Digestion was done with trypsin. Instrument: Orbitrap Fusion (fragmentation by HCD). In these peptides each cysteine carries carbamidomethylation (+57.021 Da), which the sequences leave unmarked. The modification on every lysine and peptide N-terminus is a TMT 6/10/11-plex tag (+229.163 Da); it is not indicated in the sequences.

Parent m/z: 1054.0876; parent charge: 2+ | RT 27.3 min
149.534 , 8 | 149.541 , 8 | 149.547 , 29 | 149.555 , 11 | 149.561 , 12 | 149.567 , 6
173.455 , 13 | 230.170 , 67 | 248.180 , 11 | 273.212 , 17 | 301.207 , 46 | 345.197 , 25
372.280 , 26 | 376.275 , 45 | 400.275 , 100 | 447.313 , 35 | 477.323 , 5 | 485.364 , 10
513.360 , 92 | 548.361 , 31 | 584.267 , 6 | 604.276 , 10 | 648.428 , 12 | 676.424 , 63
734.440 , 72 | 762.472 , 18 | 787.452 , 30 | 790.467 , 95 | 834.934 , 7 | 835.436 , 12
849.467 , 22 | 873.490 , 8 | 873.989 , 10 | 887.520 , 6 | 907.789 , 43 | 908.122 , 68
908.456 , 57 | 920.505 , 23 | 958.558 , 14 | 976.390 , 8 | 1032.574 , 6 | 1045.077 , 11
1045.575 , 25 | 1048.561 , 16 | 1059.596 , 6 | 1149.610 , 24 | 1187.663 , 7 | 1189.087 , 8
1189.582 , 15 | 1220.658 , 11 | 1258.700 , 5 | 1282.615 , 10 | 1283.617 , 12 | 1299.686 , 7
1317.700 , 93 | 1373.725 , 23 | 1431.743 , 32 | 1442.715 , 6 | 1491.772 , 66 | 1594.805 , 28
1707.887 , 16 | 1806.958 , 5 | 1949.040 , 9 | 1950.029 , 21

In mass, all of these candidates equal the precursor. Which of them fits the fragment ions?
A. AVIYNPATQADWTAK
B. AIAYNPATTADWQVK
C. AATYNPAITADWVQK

AVIYNPATQADWTAK, listed as A.

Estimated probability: 99%
Ion assignments:
* 376.28 = y1
* 447.31 = y2
* 548.36 = y3
* 734.44 = y4
* 849.47 = y5
* 920.51 = y6
* 1048.56 = y7
* 1149.61 = y8
* 1220.66 = y9
* 1317.70 = y10
* 1431.74 = y11
* 1594.81 = y12
* 1707.89 = y13
* 1806.96 = y14
* 301.21 = b1
* 400.28 = b2
* 513.36 = b3
* 676.42 = b4
* 790.47 = b5
* 887.52 = b6
* 958.56 = b7
* 1059.60 = b8
* 1187.66 = b9
* 1258.70 = b10
* 1373.73 = b11
* 1299.69 = y10-18
* 273.21 = a1
* 372.28 = a2
* 485.36 = a3
* 648.43 = a4
* 762.47 = a5
* 1045.08 = parent-18(2+)
* 1045.58 = parent-17(2+)
* 584.27 = int(PATQAD)
* 230.17 = cleaved tag